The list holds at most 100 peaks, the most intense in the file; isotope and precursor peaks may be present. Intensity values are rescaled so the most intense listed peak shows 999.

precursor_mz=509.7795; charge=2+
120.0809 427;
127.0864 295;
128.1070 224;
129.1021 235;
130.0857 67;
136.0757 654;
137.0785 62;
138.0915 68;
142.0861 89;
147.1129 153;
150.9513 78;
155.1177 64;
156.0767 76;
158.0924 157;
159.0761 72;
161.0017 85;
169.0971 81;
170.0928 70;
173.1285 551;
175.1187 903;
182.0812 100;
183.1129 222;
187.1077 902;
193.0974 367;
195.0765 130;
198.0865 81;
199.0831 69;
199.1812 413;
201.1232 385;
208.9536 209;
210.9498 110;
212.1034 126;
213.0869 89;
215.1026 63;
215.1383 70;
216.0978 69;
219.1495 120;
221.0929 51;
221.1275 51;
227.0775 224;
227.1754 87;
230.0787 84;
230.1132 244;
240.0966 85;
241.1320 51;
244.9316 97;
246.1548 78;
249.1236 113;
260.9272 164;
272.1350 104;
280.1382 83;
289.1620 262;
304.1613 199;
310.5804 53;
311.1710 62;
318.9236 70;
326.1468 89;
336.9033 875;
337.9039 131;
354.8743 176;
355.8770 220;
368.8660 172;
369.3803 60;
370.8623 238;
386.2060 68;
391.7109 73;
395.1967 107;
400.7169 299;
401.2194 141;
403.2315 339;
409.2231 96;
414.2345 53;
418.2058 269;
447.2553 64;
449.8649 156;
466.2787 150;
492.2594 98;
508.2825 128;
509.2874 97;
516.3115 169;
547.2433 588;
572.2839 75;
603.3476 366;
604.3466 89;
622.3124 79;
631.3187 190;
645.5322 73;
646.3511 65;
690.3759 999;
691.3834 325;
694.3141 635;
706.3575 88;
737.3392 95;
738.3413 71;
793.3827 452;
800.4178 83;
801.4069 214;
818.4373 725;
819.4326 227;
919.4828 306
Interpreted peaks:
y1	175.1187
y2	304.1613
y3	403.2315
y4	516.3115
y5	603.3476
y6	690.3759
y7	818.4373
y8	919.4828
b2	201.1232
y1-NH3	158.0924
y3-NH3	386.2060
y7-H2O	800.4178
y7-NH3	801.4069
y7-H2O(2+)	400.7169
b2-H2O	183.1129
b3-H2O	311.1710
a2	173.1285
y7-H2O(2+)+i	401.2194
y5+i	604.3466
y6+i	691.3834
Peptide: VTQSSIVER 0.99
Mass error: -1.0 ppm
Backbone bonds with an ion: 8 of 8
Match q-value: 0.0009
Protein match: Uncharacterized protein (PTSG_06838, F2UEY5)
Precursor neutral mass: 1017.544 Da

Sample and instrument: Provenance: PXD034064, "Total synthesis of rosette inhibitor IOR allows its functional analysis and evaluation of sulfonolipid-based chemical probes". Cleavage enzyme: trypsin.